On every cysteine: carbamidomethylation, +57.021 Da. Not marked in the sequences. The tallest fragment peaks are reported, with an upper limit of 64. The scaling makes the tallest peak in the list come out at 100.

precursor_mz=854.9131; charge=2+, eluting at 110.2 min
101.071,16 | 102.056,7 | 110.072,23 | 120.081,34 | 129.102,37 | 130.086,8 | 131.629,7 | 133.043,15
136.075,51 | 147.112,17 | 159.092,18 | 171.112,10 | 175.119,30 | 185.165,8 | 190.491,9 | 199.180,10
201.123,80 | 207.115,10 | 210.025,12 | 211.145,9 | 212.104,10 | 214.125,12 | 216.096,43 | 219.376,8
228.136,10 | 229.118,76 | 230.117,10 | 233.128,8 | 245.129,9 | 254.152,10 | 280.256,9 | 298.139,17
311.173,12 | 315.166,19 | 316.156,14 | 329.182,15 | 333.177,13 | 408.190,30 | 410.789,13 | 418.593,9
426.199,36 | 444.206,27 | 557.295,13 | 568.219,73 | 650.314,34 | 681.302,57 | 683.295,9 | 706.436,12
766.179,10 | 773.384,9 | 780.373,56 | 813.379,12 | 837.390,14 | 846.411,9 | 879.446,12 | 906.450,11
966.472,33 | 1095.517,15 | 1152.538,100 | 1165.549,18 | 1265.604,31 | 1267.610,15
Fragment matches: y(1) +K (147.112); y(3) +CT (408.190); y(4) +C (568.219); y(5) +I (681.302); y(6) +V (780.373); y(7) +V (879.446); y(8) +S (966.472); y(9) +E (1095.517); y(10) +G (1152.538); y(11) +I (1265.604); b(2) +DL (229.118); b(3) +S (316.156); b(4) +Q (444.206); b(5) +I (557.295); y(1)-H2O (129.102); y(1)-NH3 (130.086); b(3)-H2O (298.139); b(4)-H2O (426.199); a(2) (201.123); precursor-NH3 2+ (846.411); internal-IG (171.112); internal-SQ (216.096); internal-LSQ-H2O (311.173); internal-LSQ (329.182); immonium Q (101.071); immonium E (102.056); immonium C(cam) (133.043)
Call: DLSQIGESVVICCTK
Probability correct: 99%
Competing matches: none close
Modified residues: only the fixed ones | Elemental formula: C70H121N19O26S2 | Intensity explained: 63% | Bond coverage: 12 of 14 | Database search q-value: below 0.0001 | Measured neutral mass: 1707.812 Da

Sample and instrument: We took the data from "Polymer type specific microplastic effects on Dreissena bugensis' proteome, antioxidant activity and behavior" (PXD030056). Taxon: Dreissena rostriformis bugensis. Experimental condition: material: digestive gland. Digest: trypsin. Source instrument: Q Exactive HF-X.